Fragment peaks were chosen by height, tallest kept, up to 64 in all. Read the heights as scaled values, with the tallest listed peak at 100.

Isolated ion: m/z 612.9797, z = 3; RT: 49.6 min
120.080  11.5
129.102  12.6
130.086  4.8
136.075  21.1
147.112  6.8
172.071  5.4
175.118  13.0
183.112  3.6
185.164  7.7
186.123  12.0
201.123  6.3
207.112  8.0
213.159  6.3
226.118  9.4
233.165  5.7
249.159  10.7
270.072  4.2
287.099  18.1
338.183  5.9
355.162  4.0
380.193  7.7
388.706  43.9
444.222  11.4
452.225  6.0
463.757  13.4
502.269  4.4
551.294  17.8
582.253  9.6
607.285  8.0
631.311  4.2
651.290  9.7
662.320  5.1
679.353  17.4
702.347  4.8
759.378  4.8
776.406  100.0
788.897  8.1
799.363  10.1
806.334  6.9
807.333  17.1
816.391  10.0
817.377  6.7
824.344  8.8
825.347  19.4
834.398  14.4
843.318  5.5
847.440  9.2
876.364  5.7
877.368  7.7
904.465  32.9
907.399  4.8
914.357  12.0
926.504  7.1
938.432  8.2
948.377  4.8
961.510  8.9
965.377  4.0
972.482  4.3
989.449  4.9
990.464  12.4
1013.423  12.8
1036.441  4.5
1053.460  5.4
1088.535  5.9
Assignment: EYKVEANVGAPQVNYR (prob. 0.99)
Modifications: none
Elemental formula: C81H125N23O26
Calculated mass: 1835.9166 Da
Precursor mass error: +0.4 ppm
Explained intensity: 50%
Backbone bonds with an ion: 9 of 15
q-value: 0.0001
Neutral mass: 1835.917 Da
Order not fixed by the main ion series: E1-N7
Interpreted peaks: 136.075 -> Y immonium; 175.118 -> y1; 226.118 -> int(PQ); 338.183 -> y2; 380.193 -> y6-NH3++; 388.706 -> y6++; 444.222 -> y8-NH3++; 452.225 -> y3; 502.269 -> y9++; 551.294 -> y4; 631.311 -> b5-H2O; 662.320 -> y5-NH3; 679.353 -> y5; 702.347 -> b6-H2O; 759.378 -> y6-NH3; 776.406 -> y6; 816.391 -> b7-H2O; 817.377 -> b7-NH3; 834.398 -> b7; 847.440 -> y7; 904.465 -> y8; 972.482 -> b9-H2O

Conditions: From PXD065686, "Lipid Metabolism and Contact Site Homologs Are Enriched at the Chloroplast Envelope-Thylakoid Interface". The sample under study is from Lathyrus oleraceus. Conditions of this sample: material: chloroplast membrane fraction; extract: sucrose gradient membrane fraction, in-gel tryptic digest. The peptides come from proteins digested with trypsin. Data were collected on Orbitrap Eclipse.